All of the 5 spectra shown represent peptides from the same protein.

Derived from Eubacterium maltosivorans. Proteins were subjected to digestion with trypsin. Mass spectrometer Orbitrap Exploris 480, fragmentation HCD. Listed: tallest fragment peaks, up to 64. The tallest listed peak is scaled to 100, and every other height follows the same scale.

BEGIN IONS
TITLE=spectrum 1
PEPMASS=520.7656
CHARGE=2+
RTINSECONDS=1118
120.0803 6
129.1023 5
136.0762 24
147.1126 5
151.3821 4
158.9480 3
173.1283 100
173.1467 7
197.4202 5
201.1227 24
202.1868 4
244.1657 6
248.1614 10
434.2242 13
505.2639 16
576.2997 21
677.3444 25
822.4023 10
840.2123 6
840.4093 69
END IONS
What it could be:
1) TVYTAAGETK, probability 99%
Fragment assignments:
| m/z | ion |
|---|---|
| 173.1283 | a2 |
| 840.4093 | y8 |
| 677.3444 | y7 |
| 201.1227 | b2 |
| 136.0762 | Imm-Y |
| 576.2997 | y6 |
| 505.2639 | y5 |
| 434.2242 | y4 |
| 822.4023 | y8-18 |
| 248.1614 | y2 |
| 129.1023 | y1-18 |
| 147.1126 | y1 |

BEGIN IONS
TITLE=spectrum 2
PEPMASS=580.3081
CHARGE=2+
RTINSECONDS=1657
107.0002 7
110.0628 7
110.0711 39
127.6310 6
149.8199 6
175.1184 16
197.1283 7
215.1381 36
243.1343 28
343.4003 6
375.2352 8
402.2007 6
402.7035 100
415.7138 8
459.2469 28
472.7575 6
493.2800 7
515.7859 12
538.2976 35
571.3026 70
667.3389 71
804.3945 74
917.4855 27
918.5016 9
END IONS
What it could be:
1) ELLHEYSLR, probability 99%
Fragment assignments:
| m/z | ion |
|---|---|
| 402.7035 | y6^2+ |
| 804.3945 | y6 |
| 667.3389 | y5 |
| 571.3026 | parent-18^2+ |
| 110.0711 | Imm-H |
| 215.1381 | a2 |
| 538.2976 | y4 |
| 459.2469 | y7^2+ |
| 243.1343 | b2 |
| 917.4855 | y7 |
| 175.1184 | y1 |
| 515.7859 | y8^2+ |
| 375.2352 | y3 |
| 493.2800 | b4 |

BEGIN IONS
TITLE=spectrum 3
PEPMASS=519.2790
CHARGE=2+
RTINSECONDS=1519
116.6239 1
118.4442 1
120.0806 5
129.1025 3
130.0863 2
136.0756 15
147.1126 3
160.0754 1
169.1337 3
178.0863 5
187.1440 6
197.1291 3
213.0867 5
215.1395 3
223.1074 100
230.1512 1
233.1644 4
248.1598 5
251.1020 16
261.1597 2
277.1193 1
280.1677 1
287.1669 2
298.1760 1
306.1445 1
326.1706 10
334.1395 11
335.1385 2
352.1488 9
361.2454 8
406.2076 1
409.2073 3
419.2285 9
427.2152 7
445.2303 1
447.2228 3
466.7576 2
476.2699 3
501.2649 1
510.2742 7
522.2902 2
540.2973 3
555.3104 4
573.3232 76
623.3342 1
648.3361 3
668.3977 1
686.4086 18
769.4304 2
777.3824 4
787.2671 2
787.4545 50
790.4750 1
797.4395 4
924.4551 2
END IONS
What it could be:
1) SYTLPDLTK, probability 99%
Fragment assignments:
| m/z | ion |
|---|---|
| 223.1074 | a2 |
| 573.3232 | y5 |
| 787.4545 | y7 |
| 686.4086 | y6 |
| 251.1020 | b2 |
| 136.0756 | Imm-Y |
| 334.1395 | b3-18 |
| 326.1706 | internal LPD |
| 352.1488 | b3 |
| 361.2454 | y3 |
| 427.2152 | internal TLPD |
| 510.2742 | parent-18^2+ |
| 187.1440 | internal TL-28 |
| 213.0867 | internal PD |
| 248.1598 | y2 |
| 555.3104 | y5-18 |
| 215.1395 | internal TL |
| 476.2699 | y4 |
| 197.1291 | internal TL-18 |
| 447.2228 | b4-18 |
| 147.1126 | y1 |
| 129.1025 | y1-18 |
| 287.1669 | y5^2+ |
| 130.0863 | y1-17 |
| 466.7576 | y8-18^2+ |
| 668.3977 | y6-18 |
| 230.1512 | y2-18 |

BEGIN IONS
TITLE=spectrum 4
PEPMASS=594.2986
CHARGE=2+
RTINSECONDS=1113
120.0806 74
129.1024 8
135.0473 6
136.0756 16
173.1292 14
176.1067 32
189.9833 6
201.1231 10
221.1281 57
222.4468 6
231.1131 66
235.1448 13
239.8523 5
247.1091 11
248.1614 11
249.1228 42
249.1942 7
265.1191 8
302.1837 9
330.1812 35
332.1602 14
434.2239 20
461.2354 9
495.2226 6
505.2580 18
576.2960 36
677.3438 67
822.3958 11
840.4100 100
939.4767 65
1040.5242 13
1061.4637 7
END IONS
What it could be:
1) FTVYTAAGETK, probability 99%
Fragment assignments:
| m/z | ion |
|---|---|
| 840.4100 | y8 |
| 120.0806 | Imm-F |
| 677.3438 | y7 |
| 231.1131 | b2-18 |
| 939.4767 | y9 |
| 221.1281 | a2 |
| 249.1228 | b2 |
| 576.2960 | y6 |
| 330.1812 | b3-18 |
| 434.2239 | y4 |
| 505.2580 | y5 |
| 136.0756 | Imm-Y |
| 173.1292 | internal TV-28 |
| 1040.5242 | y10 |
| 248.1614 | y2 |
| 247.1091 | internal YT-18 |
| 822.3958 | y8-18 |
| 201.1231 | internal TV |
| 461.2354 | y9-18^2+ |
| 265.1191 | internal YT |
| 129.1024 | y1-18 |

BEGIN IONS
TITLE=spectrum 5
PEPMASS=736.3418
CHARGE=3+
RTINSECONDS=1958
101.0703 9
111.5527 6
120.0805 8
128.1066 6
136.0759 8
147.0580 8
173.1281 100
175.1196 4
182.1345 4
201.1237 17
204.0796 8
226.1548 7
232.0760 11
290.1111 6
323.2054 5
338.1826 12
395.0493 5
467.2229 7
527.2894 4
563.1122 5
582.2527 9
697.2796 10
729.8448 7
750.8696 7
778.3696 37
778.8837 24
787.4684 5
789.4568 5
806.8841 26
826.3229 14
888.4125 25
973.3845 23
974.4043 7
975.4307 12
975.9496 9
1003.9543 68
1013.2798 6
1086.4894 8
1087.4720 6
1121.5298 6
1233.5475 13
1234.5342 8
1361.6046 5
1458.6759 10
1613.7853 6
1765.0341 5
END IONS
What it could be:
1) TVGC(pam)YGPPKFLFEDDEYR, probability 90%
Fragment assignments:
| m/z | ion |
|---|---|
| 173.1281 | a2 |
| 1003.9543 | y16^2+ |
| 778.3696 | y12^2+ |
| 806.8841 | y13^2+ |
| 888.4125 | y14^2+ |
| 973.3845 | y7 |
| 201.1237 | b2 |
| 826.3229 | y6 |
| 1233.5475 | y9 |
| 338.1826 | y2 |
| 975.4307 | y15^2+ |
| 232.0760 | internal GC(pam) |
| 697.2796 | y5 |
| 1458.6759 | y11 |
| 582.2527 | y4 |
| 204.0796 | internal GC(pam)-28 |
| 1086.4894 | y8 |
| 120.0805 | Imm-F |
| 136.0759 | Imm-Y |
| 467.2229 | y3 |
| 226.1548 | internal PK |
| 729.8448 | y11^2+ |
| 1121.5298 | b10 |
| 323.2054 | internal PPK |
| 175.1196 | y1 |

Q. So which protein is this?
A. Trimethylamine methyltransferase (CPZ25_013865, A0A4P9C9U6).

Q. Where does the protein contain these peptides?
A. ELLHEYSLR (18-26), FTVYTAAGETK (74-84), TVYTAAGETK (75-84), TVGCYGPPKFLFEDDEYR (93-110), SYTLPDLTK (461-469).

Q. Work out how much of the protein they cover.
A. covered=47; length=485 residues; coverage=10%